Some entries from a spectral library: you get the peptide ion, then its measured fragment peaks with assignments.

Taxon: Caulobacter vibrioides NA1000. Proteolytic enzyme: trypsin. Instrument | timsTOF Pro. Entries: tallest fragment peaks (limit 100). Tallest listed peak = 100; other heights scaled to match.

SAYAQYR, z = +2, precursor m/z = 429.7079
200.103, 1 "internal-AQ"
207.107, 1
230.113, 2
277.114, 1
292.129, 2 "internal-QY"
304.128, 2 "b3-H2O"
307.145, 2
320.171, 1 "y2-H2O"
321.155, 7 "y2-NH3"
338.174, 3
338.183, 2 "y2"
345.349, 1
348.162, 2
361.194, 2
363.149, 1
363.168, 1 "internal-YAQ"
403.145, 1
432.191, 2
434.202, 1 "internal-AYAQ"
448.229, 3 "y3-H2O"
449.211, 1 "y3-NH3"
450.213, 2
466.240, 18 "y3"
483.208, 2
483.277, 1
484.768, 1
503.230, 2 "b5-H2O"
506.236, 1
520.251, 4 "y4-NH3"
524.254, 2
531.288, 4
537.252, 1
537.278, 100 "y4"
537.308, 4
545.250, 1
582.344, 1
654.283, 1
656.346, 1
666.282, 1 "b6-H2O"
683.303, 2
700.342, 80 "y5"
701.364, 8
737.351, 1
754.357, 3 "y6-NH3"
771.379, 10 "y6"
Est. probability: 99%

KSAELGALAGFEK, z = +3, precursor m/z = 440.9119
258.128, 31
258.143, 31 "y2-H2O"
270.145, 22 "b3-NH3"
326.195, 41
334.188, 38
353.173, 30
387.817, 22
398.666, 34
399.207, 37
416.206, 41 "b4"
417.800, 15
436.260, 23
445.245, 33
446.680, 37
457.243, 32
459.250, 10
480.241, 100 "y4"
481.254, 41
502.305, 28
512.800, 10
513.091, 28
516.273, 40
529.300, 12 "b5"
533.307, 29
547.304, 31
551.276, 58 "y5"
551.294, 34
552.285, 99
556.235, 42
558.320, 29
568.683, 23
574.289, 27
581.312, 25
629.357, 36 "a7"
630.375, 35
654.377, 21
657.359, 97 "b7"
658.349, 87
664.351, 26 "y6"
717.407, 22 "y7-H2O"
735.396, 59 "y7"
738.184, 11
756.276, 10
770.426, 30 "b8"
775.417, 29
792.419, 16 "y8"
Est. probability: 99%